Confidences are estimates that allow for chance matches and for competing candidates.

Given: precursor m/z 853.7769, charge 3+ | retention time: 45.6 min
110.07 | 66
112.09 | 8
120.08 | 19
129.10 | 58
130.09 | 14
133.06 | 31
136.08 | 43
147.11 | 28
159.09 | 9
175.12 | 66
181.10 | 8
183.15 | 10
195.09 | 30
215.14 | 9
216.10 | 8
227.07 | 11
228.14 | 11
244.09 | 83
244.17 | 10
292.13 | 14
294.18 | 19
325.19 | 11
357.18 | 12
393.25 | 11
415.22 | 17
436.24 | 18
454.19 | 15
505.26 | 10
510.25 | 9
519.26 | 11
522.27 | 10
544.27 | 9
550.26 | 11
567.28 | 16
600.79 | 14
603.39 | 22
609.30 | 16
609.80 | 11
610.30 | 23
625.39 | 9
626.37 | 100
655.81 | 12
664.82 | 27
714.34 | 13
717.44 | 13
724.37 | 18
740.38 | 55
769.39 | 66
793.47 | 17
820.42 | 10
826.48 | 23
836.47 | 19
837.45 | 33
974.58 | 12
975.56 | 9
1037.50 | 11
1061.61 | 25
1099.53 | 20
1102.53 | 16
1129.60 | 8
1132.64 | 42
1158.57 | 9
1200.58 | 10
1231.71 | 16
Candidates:
#1 HGTEGKPGSSVYQVASSAVNPLVFK (99%)
Calculated monoisotopic mass: 2558.3129 Da
Backbone bonds with an ion: 12 of 24
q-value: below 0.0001
Measured neutral mass: 2558.309 Da
Order not fixed by the main ion series: H1-G2, T3-K6, P7-V11, S16-V19, P21-L22
Fragment ions: 110.07 -> imm(H), 129.10 -> y1-H2O, 136.08 -> imm(Y), 1132.64 -> y11, 195.09 -> b2, 147.11 -> y1, 664.82 -> b13++, 1061.61 -> y10, 610.30 -> b6, 603.39 -> y5, 120.08 -> imm(F), 294.18 -> y2, 1231.71 -> y12, 600.79 -> b12++, 130.09 -> y1-NH3, 717.44 -> y6, 714.34 -> b14++, 655.81 -> b13-H2O++, 519.26 -> b11++, 325.19 -> internal NPL, 393.25 -> y3, 1037.50 -> b11, 1200.58 -> b12, 510.25 -> b11-H2O++

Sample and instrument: The proteins had been digested by trypsin. Precursors were fragmented using HCD.